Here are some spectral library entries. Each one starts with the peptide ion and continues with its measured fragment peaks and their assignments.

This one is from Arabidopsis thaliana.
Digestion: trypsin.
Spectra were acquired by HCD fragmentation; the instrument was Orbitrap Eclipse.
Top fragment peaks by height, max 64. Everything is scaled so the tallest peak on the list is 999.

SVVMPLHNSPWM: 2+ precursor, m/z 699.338
91.545 ... 64
101.035 ... 88
104.052 ... 91 = M immonium
105.821 ... 89
108.602 ... 79
114.092 ... 93
133.741 ... 100
140.204 ... 100
150.056 ... 128 = y1
151.498 ... 133
157.133 ... 212
158.979 ... 124
159.112 ... 955 = a2
160.979 ... 109
163.905 ... 129
175.118 ... 131
181.650 ... 446
185.128 ... 275
187.107 ... 999 = b2
190.432 ... 146
203.120 ... 189
236.689 ... 124
284.137 ... 175 = PW internal
286.175 ... 654 = b3
324.785 ... 141
433.193 ... 200 = y3
549.275 ... 337 = PLHNS internal
680.314 ... 181
729.373 ... 326
771.322 ... 248 = y6
776.814 ... 132
779.380 ... 200
832.415 ... 152
885.460 ... 210
965.482 ... 202 = b9
981.458 ... 616 = y8
1112.505 ... 184 = y9
1142.565 ... 189
1213.582 ... 222
Conf.: high

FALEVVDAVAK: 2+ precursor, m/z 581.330
84.044 ... 45 = E-H2O immonium
86.096 ... 369 = L/I immonium
100.732 ... 35
105.030 ... 32
107.486 ... 38
107.570 ... 36
118.922 ... 46
119.597 ... 44
120.080 ... 981 = F immonium
125.421 ... 45
129.065 ... 44
136.075 ... 156
157.133 ... 108 = AL-CO internal
175.118 ... 125
181.628 ... 102
185.128 ... 120 = AL internal
191.117 ... 770 = a2
197.128 ... 68
207.112 ... 92
210.410 ... 53
215.138 ... 214 = LE-CO internal
218.149 ... 188 = y2
219.112 ... 999 = b2
243.133 ... 384 = LE internal
244.140 ... 54
286.140 ... 90 = VDA internal
314.169 ... 112 = ALE internal
317.217 ... 98 = y3
332.197 ... 226 = b3
338.180 ... 65
357.175 ... 62 = DAVA internal
385.207 ... 184 = VVDA internal
388.255 ... 160 = y4
433.242 ... 76 = a4
456.243 ... 67
461.237 ... 81 = b4
485.279 ... 82
503.280 ... 271 = y5
514.250 ... 99
528.268 ... 66
574.589 ... 137
602.350 ... 543 = y6
613.309 ... 83
627.333 ... 110
698.376 ... 60
701.417 ... 988 = y7
812.451 ... 118 = y8-H2O
830.460 ... 815 = y8
943.545 ... 592 = y9
1014.581 ... 186 = y10
Conf.: high

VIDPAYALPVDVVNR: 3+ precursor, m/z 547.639
116.692 ... 28
120.081 ... 94
130.087 ... 28
133.085 ... 30
136.075 ... 97 = Y immonium
169.097 ... 64 = PA internal
169.133 ... 195 = PV-CO internal
170.118 ... 65
175.119 ... 86 = y1
185.164 ... 191 = a2
197.128 ... 50 = PV internal
202.083 ... 88
213.088 ... 50 = DP internal
213.160 ... 53 = b2
284.123 ... 95 = DPA internal
312.155 ... 53 = PVD internal
316.129 ... 46
328.185 ... 59 = b3
332.159 ... 122 = PAY internal
388.231 ... 134 = y3
399.727 ... 204 = y7^2+
403.198 ... 173 = PAYA internal
411.219 ... 53
425.235 ... 52 = b4
485.279 ... 39
487.298 ... 246 = y4
496.280 ... 61 = b5
502.266 ... 91
516.281 ... 100 = PAYAL internal
518.224 ... 68
518.338 ... 45
520.293 ... 72
531.241 ... 41
602.324 ... 495 = y5
615.350 ... 51
617.289 ... 58
631.310 ... 102
633.377 ... 149
659.337 ... 117 = b6
701.392 ... 209 = y6
730.374 ... 243 = b7
731.388 ... 88
780.439 ... 71 = y7-H2O
798.446 ... 999 = y7
800.440 ... 38
843.458 ... 76 = b8
894.491 ... 76 = y8-NH3
982.568 ... 56 = y9
1145.626 ... 58 = y10
1588.292 ... 49
Conf.: high

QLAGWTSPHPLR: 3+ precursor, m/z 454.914
91.660 ... 77
100.112 ... 190
102.054 ... 116
107.686 ... 115
108.968 ... 99
110.071 ... 123 = H immonium
111.930 ... 99
120.080 ... 161
124.482 ... 135
129.065 ... 243 = AG internal
130.065 ... 181
132.886 ... 110
136.075 ... 323
143.118 ... 260
159.091 ... 862 = W immonium
169.484 ... 144
170.060 ... 167
175.118 ... 453 = y1
183.112 ... 320
196.144 ... 207
197.128 ... 541
224.141 ... 161 = b2-H2O
235.119 ... 205 = PH internal
244.108 ... 190 = GW internal
259.093 ... 213
288.202 ... 169 = y2
310.187 ... 413 = y5^2+
310.685 ... 207
385.256 ... 999 = y3
395.721 ... 192
402.296 ... 208
420.950 ... 178
432.749 ... 614
476.263 ... 232
488.753 ... 255 = y8-NH3^2+
522.308 ... 218 = y4
544.779 ... 194
619.365 ... 913 = y5
654.353 ... 217
680.377 ... 357
706.396 ... 343 = y6
807.443 ... 527 = y7
864.485 ... 451
Conf.: high

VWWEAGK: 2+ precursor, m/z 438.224
78.390 ... 31
84.080 ... 140 = K-NH3 immonium
86.096 ... 483
87.055 ... 37
99.092 ... 79
103.054 ... 32
112.087 ... 31
120.080 ... 139
127.076 ... 51
127.086 ... 999
129.102 ... 178 = y1-H2O
130.065 ... 189
130.086 ... 43 = y1-NH3
132.080 ... 158
136.075 ... 61
139.087 ... 31
147.112 ... 88 = y1
156.081 ... 33
159.091 ... 414 = W immonium
170.060 ... 54
175.118 ... 94
177.100 ... 38
181.652 ... 88
185.164 ... 186
186.123 ... 47 = y2-H2O
187.086 ... 358
204.134 ... 262 = y2
213.138 ... 62
213.159 ... 55
214.098 ... 74
216.101 ... 39
216.133 ... 33
257.160 ... 56 = y3-H2O
258.160 ... 446 = a2
275.171 ... 803 = y3
286.155 ... 193 = b2
288.135 ... 75 = WE-CO internal
299.104 ... 50
316.129 ... 191 = WE internal
345.169 ... 42 = WW-CO internal
370.143 ... 53
373.167 ... 75 = WW internal
379.208 ... 56
380.176 ... 68 = y6-NH3^2+
386.203 ... 173 = y4-H2O
387.167 ... 95 = WEA internal
391.775 ... 35
404.214 ... 253 = y4
405.210 ... 54
444.295 ... 62
450.245 ... 63
502.207 ... 63 = WWE internal
542.974 ... 40
546.876 ... 32
547.266 ... 41
564.291 ... 46
573.267 ... 88 = y5-NH3
590.293 ... 812 = y5
630.284 ... 82
635.308 ... 41
648.309 ... 41
662.363 ... 230
761.425 ... 38
776.373 ... 285 = y6
Conf.: high